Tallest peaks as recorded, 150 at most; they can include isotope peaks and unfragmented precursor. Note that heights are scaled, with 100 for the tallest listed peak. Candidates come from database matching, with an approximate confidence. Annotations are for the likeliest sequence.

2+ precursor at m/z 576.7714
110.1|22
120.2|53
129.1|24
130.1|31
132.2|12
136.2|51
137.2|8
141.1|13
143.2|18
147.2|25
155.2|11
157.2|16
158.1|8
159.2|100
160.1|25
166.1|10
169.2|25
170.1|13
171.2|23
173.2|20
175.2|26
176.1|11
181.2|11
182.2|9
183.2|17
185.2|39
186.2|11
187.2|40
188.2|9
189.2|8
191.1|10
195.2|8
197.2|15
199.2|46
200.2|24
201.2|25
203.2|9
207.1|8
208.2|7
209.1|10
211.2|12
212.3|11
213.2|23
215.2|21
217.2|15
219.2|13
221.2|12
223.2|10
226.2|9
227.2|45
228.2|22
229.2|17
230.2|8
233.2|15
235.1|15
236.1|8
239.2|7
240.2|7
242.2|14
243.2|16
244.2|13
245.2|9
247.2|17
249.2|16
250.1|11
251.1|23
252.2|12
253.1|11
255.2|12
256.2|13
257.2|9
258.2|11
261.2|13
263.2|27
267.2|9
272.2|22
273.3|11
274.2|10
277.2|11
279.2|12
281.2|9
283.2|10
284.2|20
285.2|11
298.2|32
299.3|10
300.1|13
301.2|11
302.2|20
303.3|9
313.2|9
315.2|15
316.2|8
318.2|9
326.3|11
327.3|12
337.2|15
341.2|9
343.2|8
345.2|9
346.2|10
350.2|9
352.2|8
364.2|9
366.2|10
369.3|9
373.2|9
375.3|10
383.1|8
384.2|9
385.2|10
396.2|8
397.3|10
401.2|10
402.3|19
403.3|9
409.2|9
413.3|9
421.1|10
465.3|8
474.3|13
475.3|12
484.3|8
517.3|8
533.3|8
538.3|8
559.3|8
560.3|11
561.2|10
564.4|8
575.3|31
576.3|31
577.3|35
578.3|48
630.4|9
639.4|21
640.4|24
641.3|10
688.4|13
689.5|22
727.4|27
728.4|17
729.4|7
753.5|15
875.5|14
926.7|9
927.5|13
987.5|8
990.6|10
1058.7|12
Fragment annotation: 175.2 is y1; 409.2 is y3; 538.3 is y4; 639.4 is y5; 215.2 is b2; 401.2 is b3; 383.1 is b3-H2O; 187.2 is a2; 373.2 is a3; 159.2 is imm(W)
ID: VDWLTESM(+15.99)R
Confidence: good
Modified residues: oxidation on M8
Mass error: +0.1 ppm
Cleavages seen: 6 of 8
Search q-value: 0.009
Neutral mass: 1151.528 Da
Stretches of unproven order: V1-D2, S7-M8

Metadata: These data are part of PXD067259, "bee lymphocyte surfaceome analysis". Sampled organism(s): Apis mellifera. The sample: material: hemocytes; extract: cell-surface tryptic shaving peptides. The sample was digested using trypsin. Instrument used: Orbitrap Exploris 240. Fragmentation used: HCD. MS2 resolution: low (0.5 m/z tolerance).